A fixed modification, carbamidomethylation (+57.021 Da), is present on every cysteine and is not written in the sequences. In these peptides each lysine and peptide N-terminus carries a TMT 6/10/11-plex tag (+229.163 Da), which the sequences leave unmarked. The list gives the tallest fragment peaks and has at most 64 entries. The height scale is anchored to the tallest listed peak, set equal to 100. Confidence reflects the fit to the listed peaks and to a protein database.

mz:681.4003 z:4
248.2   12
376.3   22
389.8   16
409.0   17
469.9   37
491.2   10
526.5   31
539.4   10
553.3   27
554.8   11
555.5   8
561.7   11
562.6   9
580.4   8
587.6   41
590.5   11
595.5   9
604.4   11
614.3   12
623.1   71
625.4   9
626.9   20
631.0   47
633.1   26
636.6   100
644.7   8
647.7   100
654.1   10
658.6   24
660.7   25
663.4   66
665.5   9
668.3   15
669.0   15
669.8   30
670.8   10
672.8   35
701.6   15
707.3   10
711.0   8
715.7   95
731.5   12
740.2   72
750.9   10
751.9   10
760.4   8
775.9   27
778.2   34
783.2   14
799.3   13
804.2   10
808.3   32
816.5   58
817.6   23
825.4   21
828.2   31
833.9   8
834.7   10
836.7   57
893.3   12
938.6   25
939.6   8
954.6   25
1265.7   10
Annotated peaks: y(1) = 376.3, y(5)^2 = 409.0, y(2) = 491.2, b(7)^2 = 526.5, y(11)^3 = 539.4, y(6)^2 = 587.6, y(3) = 604.4, y(7)^2 = 623.1, b(10)^2 = 647.7, y(8)^2 = 658.6, y(9)^2 = 715.7, b(12)^2 = 740.2, y(10)^2 = 750.9, b(13)^2 = 775.9, y(11)^2 or y(18)^3 = 808.3, y(5) = 816.5, y(5) isotope = 817.6, b(5) = 825.4, y(12)^2 = 836.7, y(13)^2 = 893.3, b(6) = 938.6, b(6) isotope = 939.6
Proposed peptide: ATFYLLIGNANAAKPDLDK - secure
Chemical formula: C117[13C]12H207N26[15N]3O34
Theoretical neutral mass: 2721.5674 Da
Matched intensity: 49%
Bond coverage: 13 of 18
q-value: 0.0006
Protein match: Mitochondrial import receptor subunit TOM70 (TOMM70, O94826)
Precursor neutral mass: 2721.572 Da
Stretches of unproven order: A1-L5, P15-D16

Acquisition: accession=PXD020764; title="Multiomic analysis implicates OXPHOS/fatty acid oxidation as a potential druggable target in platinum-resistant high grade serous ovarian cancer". Species: Homo sapiens. Paired high grade serous ovarian cancer cell lines taken from three patients before and after acquiring platinum resistance were treated with carboplatin (8 and 24 hours) or vehicle, in biological triplicate, and profiled by multiomics to find pathways linked to resistance. These runs are the acetylome of the cell lines, multiplexed as six TMT-10plex groups, each with a pooled bridge channel. The sample: material: cells; health: high grade serous ovarian cancer; extract: acetyl-lysine peptide enrichment (acetylome); multiplexed conditions: cell line pairs (platinum-sensitive and resistant), carboplatin 8 h, 24 h or vehicle, plus bridge channel. Proteins were digested with trypsin. Peptides were fragmented with CID and the spectra were recorded on Orbitrap Fusion. Fragment masses are of low resolution, good to about 0.5 m/z.